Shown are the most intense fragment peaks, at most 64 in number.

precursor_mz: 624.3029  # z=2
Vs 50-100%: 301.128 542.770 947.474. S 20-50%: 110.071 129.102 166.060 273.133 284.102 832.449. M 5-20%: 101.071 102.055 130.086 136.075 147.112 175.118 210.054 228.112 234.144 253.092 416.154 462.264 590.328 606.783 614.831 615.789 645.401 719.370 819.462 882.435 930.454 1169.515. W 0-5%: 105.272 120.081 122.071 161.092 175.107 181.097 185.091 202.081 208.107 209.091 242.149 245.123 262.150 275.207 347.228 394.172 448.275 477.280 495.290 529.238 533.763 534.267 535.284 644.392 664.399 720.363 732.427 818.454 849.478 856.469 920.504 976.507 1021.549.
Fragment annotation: 175.118 [y1], 262.150 [y2], 462.264 [y4], 590.328 [y5], 719.370 [y6], 832.449 [y7], 947.474 [y8], 542.770 [y9^2], 301.128 [b2], 416.154 [b3], 529.238 [b4], 245.123 [y2-17], 930.454 [y8-17], 533.763 [y9-18^2], 273.133 [a2], 615.789 [parent-17^2], 253.092 [int. HD], 101.071 [imm Q], 102.055 [imm E], 110.071 [imm H], 136.075 [imm Y], 534.267 [y9-18^2 iso1]
Hits:
1. YHDLEQSLSR, 0.99
PTMs: none; Chemical formula: C53H82N16O19; Matched intensity: 63%; Bond coverage: 8 of 9; From protein: GRIP and coiled-coil domain-containing protein 2-like (LOC116301995, A0A6P8IJG5); Location: 1126-1135; Residues whose order the peaks leave open: S7-L8

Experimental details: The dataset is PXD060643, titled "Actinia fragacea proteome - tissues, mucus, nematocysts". The sample originates from Actinia fragacea. Sample details: extract: SDT buffer protein extract, trypsin digest. Protease: trypsin. The spectra come from Q Exactive HF, and fragmentation was by HCD.